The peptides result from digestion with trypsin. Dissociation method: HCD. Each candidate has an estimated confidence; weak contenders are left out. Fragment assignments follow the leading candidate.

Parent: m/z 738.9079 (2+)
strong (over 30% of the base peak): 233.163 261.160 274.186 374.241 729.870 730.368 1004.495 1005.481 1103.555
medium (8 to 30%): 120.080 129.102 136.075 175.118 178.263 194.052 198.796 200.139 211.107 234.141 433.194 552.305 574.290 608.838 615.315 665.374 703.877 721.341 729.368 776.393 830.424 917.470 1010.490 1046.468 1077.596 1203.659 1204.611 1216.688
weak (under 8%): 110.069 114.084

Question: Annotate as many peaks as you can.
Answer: imm F (120.080) | y1 (175.118) | a2 (233.163) | b2 (261.160) | y2 (274.186) | b3 (374.241) | y11²⁺ (608.838) | y5 (615.315) | y12²⁺ (665.374) | y7 (830.424) | y8 (917.470) | y9 (1004.495) | y10 (1103.555)

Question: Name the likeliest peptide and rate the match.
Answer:
* FLLVSSSKPEDVR (99%)

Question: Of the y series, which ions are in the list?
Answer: y1, y2, y5, y7, y8, y9, y10, y11 and y12.

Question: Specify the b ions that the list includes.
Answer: b2 and b3.

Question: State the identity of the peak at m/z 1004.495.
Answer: The ion y9 accounts for m/z 1004.495: the last 9 residues (SSSKPEDVR), charge 1+.

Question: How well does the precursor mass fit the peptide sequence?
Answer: Calculation gives m/z 738.9065, hence an error of +1.9 ppm.